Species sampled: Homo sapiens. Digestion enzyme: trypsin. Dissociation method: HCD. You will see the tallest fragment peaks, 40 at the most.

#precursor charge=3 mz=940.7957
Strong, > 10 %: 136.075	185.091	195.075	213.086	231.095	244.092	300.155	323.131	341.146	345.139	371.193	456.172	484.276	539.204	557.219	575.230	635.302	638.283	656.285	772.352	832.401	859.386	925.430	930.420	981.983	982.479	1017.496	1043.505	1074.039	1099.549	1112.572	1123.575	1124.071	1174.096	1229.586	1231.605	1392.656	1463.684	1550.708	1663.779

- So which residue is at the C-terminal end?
  Arginine, symbol R.

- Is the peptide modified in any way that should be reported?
  Yes. Modification(s): acetylation on the N-terminus.

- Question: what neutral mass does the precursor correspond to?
  Subtract 1.00728 from the m/z and multiply the result by 3: 2819.365 Da.

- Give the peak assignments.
    136.075 immonium Y
  213.086 b2-H2O
  231.095 b2
  244.092 internal-QD
  300.155 internal-ALD
  341.146 b3-H2O
  345.139 internal-TQD
  371.193 internal-ALDA
  456.172 b4-H2O
  557.219 b5-H2O
  575.230 b5
  635.302 y5
  656.285 b6-H2O
  772.352 y6
  832.401 y14^2+
  859.386 y7
  925.430 y16^2+
  930.420 y8
  981.983 y17^2+
  982.479 y17^2+ iso1
  1017.496 y18^2+
  1043.505 y9
  1074.039 y19^2+
  1123.575 y20^2+
  1124.071 y20^2+ iso1
  1174.096 y21^2+
  1229.586 y10
  1231.605 y22^2+
  1392.656 y11
  1463.684 y12
  1550.708 y13
  1663.779 y14

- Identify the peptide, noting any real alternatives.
  [Acetyl]-STQDTVIALDALSAYWIASHTTEER - 99%